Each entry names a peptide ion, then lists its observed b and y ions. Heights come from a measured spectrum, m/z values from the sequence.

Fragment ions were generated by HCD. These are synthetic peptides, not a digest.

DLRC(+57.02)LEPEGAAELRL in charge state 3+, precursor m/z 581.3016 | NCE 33
[132.102,38] (y1)
[229.118,47] (b2)
[273.129,2] (b4++)
[288.203,8] (y2)
[301.187,2] (y5++)
[329.671,2] (b5++)
[385.219,18] (b3)
[394.192,5] (b6++)
[401.287,30] (y3)
[442.718,7] (b7++)
[478.264,52] (y9++)
[507.240,2] (b8++)
[530.330,23] (y4)
[535.750,5] (b9++)
[545.250,15] (b4)
[571.269,2] (b10++)
[599.327,2] (y11++)
[601.367,43] (y5)
[658.334,32] (b5)
[672.404,15] (y6)
[729.425,79] (y7)
[787.377,100] (b6)
[858.468,25] (y8)
[955.521,33] (y9)
[1013.472,4] (b8)
[1070.494,3] (b9)

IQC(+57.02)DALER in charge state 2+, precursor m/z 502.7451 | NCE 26
[175.119,3] (y1)
[242.150,33] (b2)
[304.162,4] (y2)
[382.174,3] (y6++)
[402.181,4] (b3)
[417.246,4] (y3)
[446.203,24] (y7++)
[488.283,7] (y4)
[603.310,13] (y5)
[763.340,100] (y6)
[891.399,11] (y7)

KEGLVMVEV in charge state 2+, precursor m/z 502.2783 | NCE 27
[118.086,45] (y1)
[247.129,21] (y2)
[258.145,3] (b2)
[329.683,3] (b6++)
[346.197,6] (y3)
[379.217,6] (b7++)
[428.250,5] (b4)
[443.739,3] (b8++)
[477.238,2] (y4)
[527.319,30] (b5)
[658.359,80] (b6)
[757.428,100] (b7)
[886.470,75] (b8)

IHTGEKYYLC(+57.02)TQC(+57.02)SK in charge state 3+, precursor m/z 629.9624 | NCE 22
[251.150,44] (b2)
[352.198,6] (b3)
[392.160,4] (y6++)
[496.745,4] (b8++)
[553.287,6] (b9++)
[611.765,2] (y9++)
[623.282,8] (y5)
[633.303,4] (b10++)
[675.813,2] (y10++)
[768.845,15] (y12++)
[783.312,15] (y6)
[819.369,100] (y13++)
[896.396,6] (y7)
[1059.460,4] (y8)

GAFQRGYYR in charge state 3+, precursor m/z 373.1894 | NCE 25
[129.066,6] (b2)
[175.119,3] (y1)
[338.182,1] (y2)
[357.688,4] (y5++)
[421.717,31] (y6++)
[495.251,100] (y7++)
[501.246,1] (y3)
[530.770,2] (y8++)
[558.267,3] (y4)

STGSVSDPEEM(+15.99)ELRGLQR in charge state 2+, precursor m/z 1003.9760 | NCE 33
[175.119,12] (y1)
[333.140,5] (b4)
[473.283,7] (y4)
[574.298,5] (y9++)
[687.346,100] (y11++)
[742.468,5] (y6)

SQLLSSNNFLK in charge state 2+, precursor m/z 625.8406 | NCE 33
[147.113,4] (y1)
[216.098,100] (b2)
[260.197,4] (y2)
[329.182,32] (b3)
[407.265,5] (y3)
[442.266,2] (b4)
[521.308,5] (y4)
[635.351,5] (y5)
[722.383,13] (y6)
[809.415,54] (y7)
[922.499,38] (y8)
[1035.583,32] (y9)

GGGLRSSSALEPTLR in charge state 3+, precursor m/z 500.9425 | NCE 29
[175.119,7] (y1)
[243.655,24] (y4++)
[288.203,3] (y2)
[387.199,5] (b9++)
[389.251,8] (y3)
[441.257,1] (b5)
[443.741,2] (b10++)
[486.303,100] (y4)
[615.346,26] (y5)
[693.889,2] (y13++)
[702.353,7] (b8)
[728.430,8] (y6)
[773.390,53] (b9)
[799.467,2] (y7)
[886.474,26] (b10)
[1015.517,10] (b11)

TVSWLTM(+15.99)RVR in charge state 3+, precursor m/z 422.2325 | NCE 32
[175.119,24] (y1)
[201.123,27] (b2)
[274.187,5] (y2)
[396.231,11] (y6++)
[489.271,11] (y7++)
[532.787,100] (y8++)
[582.321,5] (y9++)

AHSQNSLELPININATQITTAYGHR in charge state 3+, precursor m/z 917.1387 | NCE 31
[175.119,17] (y1)
[209.103,33] (b2)
[296.135,8] (b3)
[312.178,4] (y2)
[369.199,16] (y3)
[369.680,2] (b7++)
[403.201,1] (y7++)
[424.194,5] (b4)
[434.201,9] (b8++)
[490.743,6] (b9++)
[523.773,1] (y9++)
[532.263,19] (y4)
[538.237,9] (b5)
[539.270,14] (b10++)
[574.296,4] (y10++)
[595.812,3] (b11++)
[603.300,16] (y5)
[609.815,2] (y11++)
[625.269,10] (b6)
[652.833,7] (b12++)
[666.836,3] (y12++)
[704.347,24] (y6)
[709.375,12] (b13++)
[723.378,2] (y13++)
[738.353,14] (b7)
[766.397,2] (b14++)
[780.400,3] (y14++)
[801.915,5] (b15++)
[805.395,75] (y7)
[852.439,5] (b16++)
[867.396,59] (b8)
[885.468,12] (y16++)
[916.469,1] (b17++)
[918.479,48] (y8)
[942.010,3] (y17++)
[980.480,100] (b9)
[1006.532,1] (y18++)
[1046.538,35] (y9)
[1077.532,4] (b10)
[1147.585,41] (y10)
[1163.611,2] (y21++)
[1190.616,13] (b11)
[1218.623,24] (y11)
[1219.619,15] (b23++)
[1304.659,12] (b12)
[1332.666,40] (y12)
[1417.743,5] (b13)
[1445.750,7] (y13)
[1559.792,10] (y14)
[1602.823,2] (b15)
[1672.877,1] (y15)
[1769.929,6] (y16)